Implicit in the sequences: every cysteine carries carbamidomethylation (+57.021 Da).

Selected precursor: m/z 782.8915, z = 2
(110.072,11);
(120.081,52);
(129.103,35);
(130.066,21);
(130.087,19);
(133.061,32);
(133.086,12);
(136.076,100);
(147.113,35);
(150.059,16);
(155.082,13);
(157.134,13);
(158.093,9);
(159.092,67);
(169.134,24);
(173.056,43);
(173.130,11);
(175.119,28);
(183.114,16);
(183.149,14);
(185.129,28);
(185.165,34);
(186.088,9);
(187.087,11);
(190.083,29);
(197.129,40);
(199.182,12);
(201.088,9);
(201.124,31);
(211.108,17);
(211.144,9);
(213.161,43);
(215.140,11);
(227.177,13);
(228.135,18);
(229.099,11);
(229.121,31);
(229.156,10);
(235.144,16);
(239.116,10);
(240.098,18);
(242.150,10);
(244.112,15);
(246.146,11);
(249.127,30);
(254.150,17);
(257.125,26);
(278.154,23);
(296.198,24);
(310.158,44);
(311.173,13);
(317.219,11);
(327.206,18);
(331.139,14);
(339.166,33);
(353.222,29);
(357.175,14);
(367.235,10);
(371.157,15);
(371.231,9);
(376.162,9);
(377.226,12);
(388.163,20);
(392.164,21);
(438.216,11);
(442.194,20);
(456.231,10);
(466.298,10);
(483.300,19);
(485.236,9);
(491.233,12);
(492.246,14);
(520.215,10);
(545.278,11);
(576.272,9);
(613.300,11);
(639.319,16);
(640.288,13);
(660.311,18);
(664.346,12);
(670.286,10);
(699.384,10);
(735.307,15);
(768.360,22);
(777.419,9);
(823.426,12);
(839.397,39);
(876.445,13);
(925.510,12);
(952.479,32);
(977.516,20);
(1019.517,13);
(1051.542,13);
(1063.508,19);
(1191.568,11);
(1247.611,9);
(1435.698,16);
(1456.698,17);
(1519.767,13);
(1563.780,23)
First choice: [Formyl]-TVQQQLAEFDVMK (80%); alternatively T[Formyl]VQQQLAEFDVMK (5%)
Same sequence; the site is what is uncertain.
Protein: Kinesin-like protein (SMACR_04781, A0A8S9A8R2); Position in protein: 728-740; Measured neutral mass: 1563.768 Da
Interpreted peaks, taking the likeliest candidate: 120.081: imm(F), 129.103: y1-18, 130.087: y1-17, 147.113: y1, 201.124: a2, 211.108: b2-18, 229.121: b2, 278.154: y2, 339.166: b3-18, 357.175: b3, 377.226: y3, 485.236: b4, 492.246: y4, 613.300: b5, 639.319: y5, 660.311: y11-17^2, 768.360: y6, 839.397: y7, 952.479: y8, 1063.508: y9-17, 1191.568: y10-17, 1435.698: y12

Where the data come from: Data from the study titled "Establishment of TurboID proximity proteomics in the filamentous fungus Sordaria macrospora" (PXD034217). Sample species: Sordaria macrospora. Sample conditions: material: mycelium; medium: Sordaria Westergaard's medium with 50 nM biotin and 40 mg/L arginine; time: 4 days growth; treatment: biotin boost 10 µM, 30 min; extract: biotin affinity purification (Strep-Tactin). Proteins were subjected to digestion with trypsin. The mass spectrometer used for acquisition was Q Exactive HF. Note that fragments of known charge are reported as if singly charged.